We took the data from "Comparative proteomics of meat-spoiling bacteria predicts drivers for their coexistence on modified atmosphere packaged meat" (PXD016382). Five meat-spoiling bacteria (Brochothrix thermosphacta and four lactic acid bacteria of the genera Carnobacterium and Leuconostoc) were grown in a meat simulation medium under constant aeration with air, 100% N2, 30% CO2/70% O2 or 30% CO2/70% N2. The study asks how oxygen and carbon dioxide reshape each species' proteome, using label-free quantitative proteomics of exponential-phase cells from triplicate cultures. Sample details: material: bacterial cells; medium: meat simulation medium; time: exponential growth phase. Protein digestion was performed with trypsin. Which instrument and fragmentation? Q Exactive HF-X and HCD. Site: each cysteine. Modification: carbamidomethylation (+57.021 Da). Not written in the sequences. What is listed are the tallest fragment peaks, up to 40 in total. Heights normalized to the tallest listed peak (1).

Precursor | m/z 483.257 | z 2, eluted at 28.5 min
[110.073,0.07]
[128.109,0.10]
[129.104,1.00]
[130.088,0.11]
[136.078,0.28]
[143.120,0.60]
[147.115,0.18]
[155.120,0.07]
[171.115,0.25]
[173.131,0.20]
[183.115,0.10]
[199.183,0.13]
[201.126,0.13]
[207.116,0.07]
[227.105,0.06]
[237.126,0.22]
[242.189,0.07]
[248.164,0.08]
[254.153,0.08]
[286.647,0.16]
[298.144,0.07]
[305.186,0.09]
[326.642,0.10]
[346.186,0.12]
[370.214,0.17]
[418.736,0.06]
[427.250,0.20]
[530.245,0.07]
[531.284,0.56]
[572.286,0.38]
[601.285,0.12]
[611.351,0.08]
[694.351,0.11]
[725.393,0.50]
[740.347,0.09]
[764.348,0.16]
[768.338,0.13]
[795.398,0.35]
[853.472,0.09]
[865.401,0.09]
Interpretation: AVTYPEASK
Conf.: 99%
Other possibilities: none found
Modified residues: none
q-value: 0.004
Measured neutral mass: 964.499 Da
Ions assigned:
[110.073,0.07] = ?
[128.109,0.10] = ?
[129.104,1.00] = y1-H2O
[130.088,0.11] = y1-NH3
[136.078,0.28] = imm(Y)
[143.120,0.60] = a2
[147.115,0.18] = y1
[155.120,0.07] = ?
[171.115,0.25] = b2
[173.131,0.20] = ?
[183.115,0.10] = ?
[199.183,0.13] = ?
[201.126,0.13] = ?
[207.116,0.07] = ?
[227.105,0.06] = ?
[237.126,0.22] = ?
[242.189,0.07] = ?
[248.164,0.08] = ?
[254.153,0.08] = b3-H2O
[286.647,0.16] = ?
[298.144,0.07] = internal PEA
[305.186,0.09] = y3
[326.642,0.10] = ?
[346.186,0.12] = ?
[370.214,0.17] = ?
[418.736,0.06] = ?
[427.250,0.20] = ?
[530.245,0.07] = ?
[531.284,0.56] = y5
[572.286,0.38] = ?
[601.285,0.12] = ?
[611.351,0.08] = ?
[694.351,0.11] = y6
[725.393,0.50] = ?
[740.347,0.09] = ?
[764.348,0.16] = ?
[768.338,0.13] = ?
[795.398,0.35] = y7
[853.472,0.09] = ?
[865.401,0.09] = ?